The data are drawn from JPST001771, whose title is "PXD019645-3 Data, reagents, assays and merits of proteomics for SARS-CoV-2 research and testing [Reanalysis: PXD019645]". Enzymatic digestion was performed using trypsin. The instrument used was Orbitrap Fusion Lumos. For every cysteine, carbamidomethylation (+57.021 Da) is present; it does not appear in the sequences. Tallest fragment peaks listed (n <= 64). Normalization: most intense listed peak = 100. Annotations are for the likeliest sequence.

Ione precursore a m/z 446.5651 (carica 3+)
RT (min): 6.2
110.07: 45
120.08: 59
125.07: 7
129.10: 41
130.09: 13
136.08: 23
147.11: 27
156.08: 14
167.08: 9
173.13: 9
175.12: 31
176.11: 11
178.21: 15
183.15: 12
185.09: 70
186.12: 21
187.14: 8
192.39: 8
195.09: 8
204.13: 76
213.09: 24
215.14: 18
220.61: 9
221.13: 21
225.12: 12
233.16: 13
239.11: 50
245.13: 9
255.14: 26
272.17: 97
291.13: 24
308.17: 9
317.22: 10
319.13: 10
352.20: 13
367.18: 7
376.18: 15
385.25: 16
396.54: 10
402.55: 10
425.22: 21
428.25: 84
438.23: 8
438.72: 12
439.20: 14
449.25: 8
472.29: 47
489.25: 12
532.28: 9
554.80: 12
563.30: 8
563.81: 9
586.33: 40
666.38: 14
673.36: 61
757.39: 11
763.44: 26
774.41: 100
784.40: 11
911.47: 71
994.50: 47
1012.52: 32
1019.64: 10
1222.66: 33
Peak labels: 175.12 -> y1 +R, 272.17 -> y2 +P, 385.25 -> y3 +L, 472.29 -> y4 +S, 586.33 -> y5 +N, 673.36 -> y6 +S, 774.41 -> y7 +T, 911.47 -> y8 +H, 1012.52 -> y9 +T, 563.30 -> y10^2 +L, 1222.66 -> y11 +P, 213.09 -> b2 +DP, 255.14 -> y2-NH3, 757.39 -> y7-NH3, 994.50 -> y9-H2O, 554.80 -> y10-NH3^2, 185.09 -> a2, 187.14 -> internal LT-CO, 215.14 -> internal LT, 239.11 -> internal TH, 352.20 -> internal LTH, 449.25 -> internal PLTH, 110.07 -> imm(H)
Sequence: DPLTHTSNSLPR
Posterior probability: 0.99
Could also be: n/a
Mass error: -0.0 ppm; Intensity explained: 54%; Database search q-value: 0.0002; Neutral mass: 1336.673 Da